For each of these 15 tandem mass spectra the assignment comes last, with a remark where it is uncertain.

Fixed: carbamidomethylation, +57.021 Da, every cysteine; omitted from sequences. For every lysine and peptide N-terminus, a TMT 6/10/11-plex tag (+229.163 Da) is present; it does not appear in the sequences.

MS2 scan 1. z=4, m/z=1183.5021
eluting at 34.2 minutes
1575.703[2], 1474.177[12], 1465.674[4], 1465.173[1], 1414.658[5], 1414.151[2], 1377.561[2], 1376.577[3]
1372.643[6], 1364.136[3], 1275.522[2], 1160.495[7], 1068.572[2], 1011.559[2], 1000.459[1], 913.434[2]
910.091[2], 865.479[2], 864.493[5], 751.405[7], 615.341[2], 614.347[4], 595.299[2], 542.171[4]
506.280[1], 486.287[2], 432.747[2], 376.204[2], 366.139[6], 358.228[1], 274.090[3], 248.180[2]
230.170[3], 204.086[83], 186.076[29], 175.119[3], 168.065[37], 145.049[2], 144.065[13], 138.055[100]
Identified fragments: 175.119 y1, 595.299 y4, 913.434 y7, 1000.459 y8, 1160.495 y9, 1275.522 y10, 1376.577 y11, 358.228 b1, 486.287 b2, 614.347 b3, 751.405 b4, 376.204 b4²⁺, 864.493 b5, 432.747 b5²⁺, 1011.559 b6, 506.280 b6²⁺, 1068.572 b7, 138.055 ox HexNAc fragment, 144.065 ox HexNAc fragment, 168.065 ox HexNAc-2H2O, 186.076 ox HexNAc-H2O, 204.086 ox HexNAc, 274.090 ox NeuAc-H2O, 366.139 ox HexHexNAc, 1372.643 Y0²⁺, 1474.177 Y1²⁺, 1575.703 Y2²⁺, 230.170 intact tag
Proposed peptides:
1. QQQHLFGSNVTDCSGNFCLFR with an N-glycan of about 1986 Da, composition not settled, taking the precursor as the M+1 isotope peak	90%

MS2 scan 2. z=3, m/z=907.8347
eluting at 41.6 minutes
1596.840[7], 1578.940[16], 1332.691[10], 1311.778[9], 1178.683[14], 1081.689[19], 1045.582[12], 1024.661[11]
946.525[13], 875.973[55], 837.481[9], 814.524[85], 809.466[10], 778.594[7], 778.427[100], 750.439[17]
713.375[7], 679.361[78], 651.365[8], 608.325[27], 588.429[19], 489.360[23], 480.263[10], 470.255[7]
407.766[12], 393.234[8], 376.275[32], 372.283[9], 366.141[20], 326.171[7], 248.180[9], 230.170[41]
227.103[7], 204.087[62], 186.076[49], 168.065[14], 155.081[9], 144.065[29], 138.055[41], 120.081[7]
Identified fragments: 376.275 y1, 489.360 y2, 588.429 y3, 814.524 y5, 407.766 y5²⁺, 1024.661 y7, 1081.689 y8, 1311.778 y10, 1578.940 y13, 393.234 b1, 480.263 b2, 608.325 b3, 679.361 b4, 778.427 b5, 946.525 b7, 1045.582 b8, 1332.691 b11, 651.365 a4, 750.439 a5, 138.055 ox HexNAc fragment, 144.065 ox HexNAc fragment, 168.065 ox HexNAc-2H2O, 186.076 ox HexNAc-H2O, 204.087 ox HexNAc, 366.141 ox HexHexNAc, 1178.683 Y0²⁺, 155.081 int. GP, 227.103 int. PE, 326.171 int. PEV, 230.170 intact tag
Proposed peptides:
1. YSQAVPAVTEGPIPEVLK with O-linked sugar of composition HexNAc1Hex1 (+365.132 Da) (unlocalised)	90%

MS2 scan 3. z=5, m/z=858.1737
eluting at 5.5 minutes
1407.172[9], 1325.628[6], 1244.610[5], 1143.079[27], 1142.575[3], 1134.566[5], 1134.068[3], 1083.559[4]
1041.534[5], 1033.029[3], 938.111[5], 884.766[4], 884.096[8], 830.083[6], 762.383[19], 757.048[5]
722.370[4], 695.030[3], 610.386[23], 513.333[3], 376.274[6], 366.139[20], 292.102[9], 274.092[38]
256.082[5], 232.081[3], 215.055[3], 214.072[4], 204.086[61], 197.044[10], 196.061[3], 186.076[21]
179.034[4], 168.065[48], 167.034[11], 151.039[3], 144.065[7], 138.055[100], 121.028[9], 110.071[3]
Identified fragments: 376.274 y1, 513.333 y2, 610.386 y3, 138.055 ox HexNAc fragment, 144.065 ox HexNAc fragment, 168.065 ox HexNAc-2H2O, 186.076 ox HexNAc-H2O, 204.086 ox HexNAc, 274.092 ox NeuAc-H2O, 292.102 ox NeuAc, 366.139 ox HexHexNAc, 762.383 Y1³⁺, 830.083 Y2³⁺, 884.096 Y3³⁺, 938.111 Y4³⁺, 1041.534 Y0²⁺, 1143.079 Y1²⁺, 1244.610 Y2²⁺, 1325.628 Y3²⁺, 110.071 imm. H
Proposed peptides:
1. HSHNNNSSDLHPHK, carrying an N-glycan of composition HexNAc4Hex5NeuAc2 (+2204.772 Da) at an undetermined site	90%

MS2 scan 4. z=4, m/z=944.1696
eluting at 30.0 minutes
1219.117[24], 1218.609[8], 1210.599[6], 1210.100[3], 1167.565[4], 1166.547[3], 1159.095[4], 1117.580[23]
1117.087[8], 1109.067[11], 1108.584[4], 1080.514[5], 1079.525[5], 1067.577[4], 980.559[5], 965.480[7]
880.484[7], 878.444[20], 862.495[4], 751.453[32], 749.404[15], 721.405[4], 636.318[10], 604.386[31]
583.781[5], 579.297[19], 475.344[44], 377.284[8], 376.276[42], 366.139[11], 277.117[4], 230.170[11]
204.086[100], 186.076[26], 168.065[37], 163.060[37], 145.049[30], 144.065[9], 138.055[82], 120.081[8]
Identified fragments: nothing assigned
Proposed peptides: unidentified

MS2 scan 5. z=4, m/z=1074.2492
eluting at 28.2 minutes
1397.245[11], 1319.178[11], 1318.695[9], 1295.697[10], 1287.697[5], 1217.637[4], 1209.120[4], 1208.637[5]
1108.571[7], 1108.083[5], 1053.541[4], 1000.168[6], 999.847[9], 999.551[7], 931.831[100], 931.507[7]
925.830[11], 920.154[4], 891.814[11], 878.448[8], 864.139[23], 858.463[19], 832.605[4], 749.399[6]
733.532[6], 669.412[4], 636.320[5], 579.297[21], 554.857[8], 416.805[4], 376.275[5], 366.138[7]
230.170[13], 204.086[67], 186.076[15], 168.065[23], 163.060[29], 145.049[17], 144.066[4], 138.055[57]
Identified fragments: 376.275 y1, 733.532 y2, 832.605 y3, 416.805 y3²⁺, 554.857 y5²⁺, 669.412 y7²⁺, 579.297 b3, 636.320 b4, 749.399 b5, 878.448 b6, 1108.083 b16²⁺, 138.055 ox HexNAc fragment, 144.066 ox HexNAc fragment, 168.065 ox HexNAc-2H2O, 186.076 ox HexNAc-H2O, 204.086 ox HexNAc, 366.138 ox HexHexNAc, 864.139 Y0³⁺, 931.831 Y1³⁺, 1053.541 Y3³⁺, 1295.697 Y0²⁺, 1397.245 Y1²⁺, 230.170 intact tag
Proposed peptides:
1. FSDGLESN(HexNAc2Hex8)SSTQFEVKK selected as M+1	90%

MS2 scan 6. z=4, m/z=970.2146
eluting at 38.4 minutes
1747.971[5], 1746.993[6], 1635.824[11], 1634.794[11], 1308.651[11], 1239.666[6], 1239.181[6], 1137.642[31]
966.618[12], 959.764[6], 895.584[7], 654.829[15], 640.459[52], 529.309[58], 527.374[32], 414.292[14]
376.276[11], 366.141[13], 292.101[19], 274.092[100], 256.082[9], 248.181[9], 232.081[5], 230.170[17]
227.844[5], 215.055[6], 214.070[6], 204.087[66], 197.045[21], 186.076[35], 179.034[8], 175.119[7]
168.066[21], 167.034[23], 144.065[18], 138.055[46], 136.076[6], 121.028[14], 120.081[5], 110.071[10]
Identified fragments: nothing assigned
Proposed peptides: not identified

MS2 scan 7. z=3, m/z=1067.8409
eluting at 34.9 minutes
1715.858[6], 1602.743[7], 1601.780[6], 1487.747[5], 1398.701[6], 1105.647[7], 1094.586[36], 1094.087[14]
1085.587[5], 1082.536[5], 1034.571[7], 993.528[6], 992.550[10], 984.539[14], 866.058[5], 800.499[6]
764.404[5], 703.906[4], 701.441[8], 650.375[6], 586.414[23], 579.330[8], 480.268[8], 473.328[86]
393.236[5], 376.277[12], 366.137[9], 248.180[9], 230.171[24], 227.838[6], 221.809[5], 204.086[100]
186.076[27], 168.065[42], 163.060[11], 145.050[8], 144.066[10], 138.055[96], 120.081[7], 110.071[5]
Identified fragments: 376.277 y1, 473.328 y2, 586.414 y3, 701.441 y4, 800.499 y5, 1105.647 y8, 393.236 b1, 480.268 b2, 579.330 b3, 650.375 b4, 764.404 b5, 1398.701 b11, 138.055 ox HexNAc fragment, 144.066 ox HexNAc fragment, 168.065 ox HexNAc-2H2O, 186.076 ox HexNAc-H2O, 204.086 ox HexNAc, 366.137 ox HexHexNAc, 992.550 Y0²⁺, 1094.087 Y1²⁺, 120.081 imm. F, 230.171 intact tag, 1094.586 Y1²⁺ iso1
Proposed peptides:
1. YSVAN(HexNAc2Hex5)DTGFVDIPK selected as M+1	90%

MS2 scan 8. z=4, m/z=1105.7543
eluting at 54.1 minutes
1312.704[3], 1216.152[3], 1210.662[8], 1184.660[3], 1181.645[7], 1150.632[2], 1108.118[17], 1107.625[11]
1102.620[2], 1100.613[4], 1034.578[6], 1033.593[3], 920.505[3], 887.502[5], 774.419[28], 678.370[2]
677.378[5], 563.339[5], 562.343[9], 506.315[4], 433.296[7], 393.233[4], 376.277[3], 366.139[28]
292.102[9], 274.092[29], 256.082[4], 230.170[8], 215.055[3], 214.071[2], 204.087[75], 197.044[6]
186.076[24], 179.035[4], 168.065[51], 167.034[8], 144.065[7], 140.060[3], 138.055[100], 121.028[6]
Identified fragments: nothing assigned
Proposed peptides: unidentified

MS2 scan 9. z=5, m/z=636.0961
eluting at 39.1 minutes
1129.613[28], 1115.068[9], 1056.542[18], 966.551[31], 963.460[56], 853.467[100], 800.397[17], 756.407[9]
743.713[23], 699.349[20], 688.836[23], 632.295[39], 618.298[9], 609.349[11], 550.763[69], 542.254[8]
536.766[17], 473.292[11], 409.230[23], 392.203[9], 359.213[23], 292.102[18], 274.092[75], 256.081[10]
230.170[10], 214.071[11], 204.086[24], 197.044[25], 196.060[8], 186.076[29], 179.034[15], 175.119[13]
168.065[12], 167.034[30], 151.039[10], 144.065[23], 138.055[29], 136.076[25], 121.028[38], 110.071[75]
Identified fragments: 175.119 y1, 409.230 y3, 609.349 y5, 756.407 y6, 853.467 y7, 966.551 y8, 1129.613 y9, 359.213 b1, 699.349 b4, 800.397 b5, 963.460 b6, 550.763 b7²⁺, 632.295 b8²⁺, 688.836 b9²⁺, 392.203 y3-NH3, 542.254 b7-NH3²⁺, 138.055 ox HexNAc fragment, 144.065 ox HexNAc fragment, 168.065 ox HexNAc-2H2O, 186.076 ox HexNAc-H2O, 204.086 ox HexNAc, 274.092 ox NeuAc-H2O, 292.102 ox NeuAc, 743.713 Y0³⁺, 1115.068 Y0²⁺, 110.071 imm. H, 136.076 imm. Y, 230.170 intact tag
Proposed peptides:
1. EPQDTYHYLPFSLPHR and O-linked sugar of composition HexNAc1Hex1NeuAc2 (+947.323 Da), position not fixed by the fragments	90%

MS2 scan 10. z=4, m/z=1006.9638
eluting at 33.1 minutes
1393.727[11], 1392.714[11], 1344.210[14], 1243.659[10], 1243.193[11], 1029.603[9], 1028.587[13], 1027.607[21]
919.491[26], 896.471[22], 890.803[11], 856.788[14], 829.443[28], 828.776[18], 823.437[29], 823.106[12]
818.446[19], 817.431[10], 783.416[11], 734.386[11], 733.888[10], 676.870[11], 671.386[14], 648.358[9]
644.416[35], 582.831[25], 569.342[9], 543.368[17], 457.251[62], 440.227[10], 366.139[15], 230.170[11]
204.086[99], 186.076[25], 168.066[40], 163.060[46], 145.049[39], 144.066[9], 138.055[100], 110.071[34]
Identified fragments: 457.251 y4, 671.386 y6, 818.446 y7, 919.491 y8, 543.368 b3, 644.416 b4, 1027.607 b8, 582.831 b9²⁺, 648.358 b10²⁺, 676.870 b11²⁺, 733.888 b12²⁺, 783.416 b13²⁺, 440.227 y4-NH3, 138.055 ox HexNAc fragment, 144.066 ox HexNAc fragment, 168.066 ox HexNAc-2H2O, 186.076 ox HexNAc-H2O, 204.086 ox HexNAc, 366.139 ox HexHexNAc, 828.776 Y0³⁺, 896.471 Y1³⁺, 1344.210 Y1²⁺, 110.071 imm. H, 230.170 intact tag, 734.386 b12²⁺ iso1
Proposed peptides:
1. TVLTPATNHMGN(HexNAc2Hex7)VTFTIPANR	90%

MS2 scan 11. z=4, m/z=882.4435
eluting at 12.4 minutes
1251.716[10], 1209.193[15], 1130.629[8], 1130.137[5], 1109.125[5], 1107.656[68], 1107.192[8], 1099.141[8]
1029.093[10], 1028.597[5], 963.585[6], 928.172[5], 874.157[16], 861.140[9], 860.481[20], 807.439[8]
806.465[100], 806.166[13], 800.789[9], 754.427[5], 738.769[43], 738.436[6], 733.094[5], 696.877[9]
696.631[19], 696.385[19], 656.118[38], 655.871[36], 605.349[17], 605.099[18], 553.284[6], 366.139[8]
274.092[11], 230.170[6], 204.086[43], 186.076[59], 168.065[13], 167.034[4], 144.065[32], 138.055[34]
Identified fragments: nothing assigned
Proposed peptides: no reliable match

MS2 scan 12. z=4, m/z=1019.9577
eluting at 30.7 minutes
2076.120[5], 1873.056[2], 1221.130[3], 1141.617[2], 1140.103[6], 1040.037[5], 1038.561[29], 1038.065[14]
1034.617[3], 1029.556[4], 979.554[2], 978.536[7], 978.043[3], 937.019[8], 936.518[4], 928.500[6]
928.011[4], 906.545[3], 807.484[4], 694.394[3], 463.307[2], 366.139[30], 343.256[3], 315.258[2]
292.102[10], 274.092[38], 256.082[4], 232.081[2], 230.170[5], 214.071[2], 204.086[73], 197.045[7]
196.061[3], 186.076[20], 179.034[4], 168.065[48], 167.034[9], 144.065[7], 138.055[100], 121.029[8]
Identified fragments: 463.307 y2, 343.256 b1, 694.394 b4, 807.484 b5, 906.545 b6, 1034.617 b7, 315.258 a1, 138.055 ox HexNAc fragment, 144.065 ox HexNAc fragment, 168.065 ox HexNAc-2H2O, 186.076 ox HexNAc-H2O, 204.086 ox HexNAc, 274.092 ox NeuAc-H2O, 292.102 ox NeuAc, 366.139 ox HexHexNAc, 936.518 Y0²⁺, 1038.065 Y1²⁺, 230.170 intact tag, 937.019 Y0²⁺ iso1, 1038.561 Y1²⁺ iso1
Proposed peptides:
1. ITYSIVQTN(HexNAc4Hex5NeuAc2)CSK	90%

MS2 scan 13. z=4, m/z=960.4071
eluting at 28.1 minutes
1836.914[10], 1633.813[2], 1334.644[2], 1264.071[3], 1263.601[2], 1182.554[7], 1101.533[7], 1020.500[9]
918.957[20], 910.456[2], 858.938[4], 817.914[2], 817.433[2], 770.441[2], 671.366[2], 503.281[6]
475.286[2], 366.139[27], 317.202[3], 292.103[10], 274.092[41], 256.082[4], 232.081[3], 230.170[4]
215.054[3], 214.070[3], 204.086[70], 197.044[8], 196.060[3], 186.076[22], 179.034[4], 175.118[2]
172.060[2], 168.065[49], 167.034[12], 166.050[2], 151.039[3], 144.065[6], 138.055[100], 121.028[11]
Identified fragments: 175.118 y1, 317.202 b1, 503.281 b2, 671.366 b4, 770.441 b5, 1101.533 b8, 475.286 a2, 138.055 ox HexNAc fragment, 144.065 ox HexNAc fragment, 168.065 ox HexNAc-2H2O, 186.076 ox HexNAc-H2O, 204.086 ox HexNAc, 274.092 ox NeuAc-H2O, 292.103 ox NeuAc, 366.139 ox HexHexNAc, 918.957 Y1²⁺, 1020.500 Y2²⁺, 1182.554 Y4²⁺, 1836.914 Y1, 230.170 intact tag
Proposed peptides:
1. SWPAVGN(HexNAc4Hex5NeuAc2)CSSALR	90%

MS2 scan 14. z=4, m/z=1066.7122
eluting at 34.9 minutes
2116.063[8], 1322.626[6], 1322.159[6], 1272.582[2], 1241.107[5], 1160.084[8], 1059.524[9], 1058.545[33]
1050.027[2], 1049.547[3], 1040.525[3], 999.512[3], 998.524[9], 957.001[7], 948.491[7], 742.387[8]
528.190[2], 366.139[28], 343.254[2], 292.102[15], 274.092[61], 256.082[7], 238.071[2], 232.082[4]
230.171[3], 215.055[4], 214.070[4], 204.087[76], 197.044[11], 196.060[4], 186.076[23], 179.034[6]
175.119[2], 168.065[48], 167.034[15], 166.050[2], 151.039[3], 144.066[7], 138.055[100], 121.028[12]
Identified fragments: 175.119 y1, 742.387 y5, 1272.582 y10, 343.254 b1, 138.055 ox HexNAc fragment, 144.066 ox HexNAc fragment, 168.065 ox HexNAc-2H2O, 186.076 ox HexNAc-H2O, 204.087 ox HexNAc, 274.092 ox NeuAc-H2O, 292.102 ox NeuAc, 366.139 ox HexHexNAc, 528.190 ox Hex2HexNAc, 957.001 Y0²⁺, 1058.545 Y1²⁺, 1160.084 Y2²⁺, 1241.107 Y3²⁺, 1322.159 Y4²⁺, 2116.063 Y1, 230.171 intact tag
Proposed peptides:
1. LAN(HexNAc4Hex5Fuc1NeuAc2)LTQGEDQYYLR	90%

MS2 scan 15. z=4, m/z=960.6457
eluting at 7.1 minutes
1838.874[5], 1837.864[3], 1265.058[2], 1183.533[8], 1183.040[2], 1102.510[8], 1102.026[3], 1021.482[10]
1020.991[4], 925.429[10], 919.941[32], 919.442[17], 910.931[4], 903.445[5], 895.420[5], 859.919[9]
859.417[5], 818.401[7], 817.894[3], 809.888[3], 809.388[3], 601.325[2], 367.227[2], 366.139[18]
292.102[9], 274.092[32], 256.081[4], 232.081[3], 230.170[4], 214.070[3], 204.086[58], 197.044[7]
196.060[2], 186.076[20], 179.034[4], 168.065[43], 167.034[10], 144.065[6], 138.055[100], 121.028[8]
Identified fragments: nothing assigned
Proposed peptides: not identified

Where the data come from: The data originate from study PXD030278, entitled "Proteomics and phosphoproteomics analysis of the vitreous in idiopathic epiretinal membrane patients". Origin (species): Homo sapiens. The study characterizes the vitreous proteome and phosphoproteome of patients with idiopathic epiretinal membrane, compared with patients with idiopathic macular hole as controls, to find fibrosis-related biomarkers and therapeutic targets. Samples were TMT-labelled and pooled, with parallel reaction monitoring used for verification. Sample details: material: vitreous humor. The proteins were cleaved with trypsin. Peptides were fragmented with HCD and the spectra were recorded on Orbitrap Exploris 480.